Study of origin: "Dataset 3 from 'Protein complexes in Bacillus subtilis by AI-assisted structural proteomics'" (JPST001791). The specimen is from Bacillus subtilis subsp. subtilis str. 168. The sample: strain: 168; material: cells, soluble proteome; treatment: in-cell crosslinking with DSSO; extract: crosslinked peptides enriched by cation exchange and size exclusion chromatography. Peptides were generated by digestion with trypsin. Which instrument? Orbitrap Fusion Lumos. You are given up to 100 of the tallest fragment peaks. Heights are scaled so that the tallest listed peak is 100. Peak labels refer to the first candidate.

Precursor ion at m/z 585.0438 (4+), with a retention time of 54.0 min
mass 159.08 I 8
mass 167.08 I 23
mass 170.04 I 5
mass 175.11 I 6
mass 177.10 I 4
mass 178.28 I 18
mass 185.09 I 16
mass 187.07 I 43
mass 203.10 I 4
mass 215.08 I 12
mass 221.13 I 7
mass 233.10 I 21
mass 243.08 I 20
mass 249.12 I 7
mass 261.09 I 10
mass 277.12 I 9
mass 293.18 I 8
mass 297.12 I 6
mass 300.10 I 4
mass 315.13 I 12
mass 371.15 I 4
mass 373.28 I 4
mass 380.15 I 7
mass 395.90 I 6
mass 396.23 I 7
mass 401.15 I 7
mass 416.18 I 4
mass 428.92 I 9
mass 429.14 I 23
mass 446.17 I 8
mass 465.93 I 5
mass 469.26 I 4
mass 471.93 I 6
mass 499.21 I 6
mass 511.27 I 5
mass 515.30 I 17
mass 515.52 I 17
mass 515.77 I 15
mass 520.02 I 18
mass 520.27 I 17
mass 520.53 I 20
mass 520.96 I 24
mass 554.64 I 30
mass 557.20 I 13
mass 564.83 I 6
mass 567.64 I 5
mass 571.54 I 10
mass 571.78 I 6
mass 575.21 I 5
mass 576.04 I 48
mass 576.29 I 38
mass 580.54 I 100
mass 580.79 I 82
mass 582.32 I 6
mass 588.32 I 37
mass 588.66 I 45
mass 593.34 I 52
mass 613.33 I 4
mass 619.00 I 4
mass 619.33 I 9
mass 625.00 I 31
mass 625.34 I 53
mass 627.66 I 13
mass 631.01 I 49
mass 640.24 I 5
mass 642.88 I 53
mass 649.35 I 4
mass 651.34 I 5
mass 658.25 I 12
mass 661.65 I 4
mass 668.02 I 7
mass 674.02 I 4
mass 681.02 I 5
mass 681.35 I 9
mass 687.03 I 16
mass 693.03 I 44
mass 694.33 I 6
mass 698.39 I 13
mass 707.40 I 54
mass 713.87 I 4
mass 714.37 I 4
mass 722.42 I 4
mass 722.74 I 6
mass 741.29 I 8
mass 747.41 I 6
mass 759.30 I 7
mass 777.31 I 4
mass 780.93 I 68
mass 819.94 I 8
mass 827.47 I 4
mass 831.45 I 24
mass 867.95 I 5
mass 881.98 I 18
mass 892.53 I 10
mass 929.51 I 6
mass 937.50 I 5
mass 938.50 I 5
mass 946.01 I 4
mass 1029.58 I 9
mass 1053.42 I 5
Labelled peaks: 159.08: internal GE-CO, 175.11: internal TT-CO, 185.09: internal TT-H2O, 187.07: internal GE, 203.10: internal TT, 221.13: internal TF-CO, 233.10: a2, 243.08: b2-H2O, 249.12: internal TF, 261.09: b2, 277.12: internal FE, 293.18: y5 2+, 297.12: internal GEQ-H2O, 300.10: b3-H2O, 315.13: internal GEQ, 373.28: y3, 395.90: y11 3+, 396.23: y11 3+ M+1, 416.18: internal GEQT, 428.92: y12 3+, 429.14: b4-H2O, 446.17: internal MGEQ, 471.93: y13 3+, 515.30: y9 2+, 520.02: y19 4+, 520.27: y19 4+ M+1, 520.53: y19 4+ M+2, 520.96: y14 3+, 554.64: y15 3+, 557.20: b5-H2O, 564.83: y10 2+, 575.21: b5, 580.54: parent-H2O 4+, 580.79: parent-NH3 4+, 588.32: y16 3+, 588.66: y16 3+ M+1, 593.34: y11 2+, 631.01: y17 3+, 642.88: y12 2+, 658.25: b6-H2O, 674.02: y18 3+, 693.03: y19 3+, 698.39: y13-H2O 2+, 707.40: y13 2+, 722.42: y6, 759.30: b7-H2O, 777.31: b7, 780.93: y14 2+, 831.45: y15 2+, 881.98: y16 2+, 892.53: y8, 937.50: y17-NH3 2+, 946.01: y17 2+, 1029.58: y9, 1053.42: b9
Assignment: EMGEQTTFEVGVHGLHPDLIK
ID confidence: 99%
PTMs: none | Calculated mass: 2336.1471 Da | Explained intensity: 70% | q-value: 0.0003 | Source protein: Ribonuclease Y (rny, O31774) | Residues: 301-321 | Neutral mass: 2336.146 Da | Residues the ladder does not order: E1-M2, G14-L15, P17-D18, L19-K21